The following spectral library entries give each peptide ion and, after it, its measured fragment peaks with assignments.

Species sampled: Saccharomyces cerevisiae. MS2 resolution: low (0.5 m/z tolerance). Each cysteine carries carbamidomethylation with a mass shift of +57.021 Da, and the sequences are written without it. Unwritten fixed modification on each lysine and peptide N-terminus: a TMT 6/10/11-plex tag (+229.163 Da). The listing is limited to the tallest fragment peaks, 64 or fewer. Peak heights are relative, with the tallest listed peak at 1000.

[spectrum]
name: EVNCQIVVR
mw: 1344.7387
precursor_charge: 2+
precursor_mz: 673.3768
Ion m/z	Rel. Int.	ion
230.29	57
359.31	112	b1
366.51	37
430.43	89	a2
473.22	32
487.30	121
537.17	31
557.54	40
559.28	168
567.07	30
571.62	31
572.32	48	b3
573.36	48
574.30	47
598.65	52
607.39	98
616.45	114
617.60	44
623.16	61
623.94	33
627.67	40
629.11	69
632.38	32
633.30	31
634.50	46
637.82	71
638.66	58
641.44	80
642.26	71
642.94	31
645.20	71
646.25	150
651.70	363
653.07	77
654.15	43
655.55	1000
657.07	81
657.70	43
658.49	46
661.42	52
662.03	55
664.42	513	precursor-H2O++
666.95	33
667.63	56
682.05	57
682.77	55
691.50	312
757.50	29
842.34	35	b5-H2O
860.29	116	b5
888.35	104	y7
973.37	59	b6
987.24	68
987.98	40
1072.43	96	b7
1101.65	31
1116.50	39
1171.51	56	b8
1187.61	98
1188.52	104
1189.70	36
1190.53	92
1191.53	102
1305.62	29
Match probability: 99%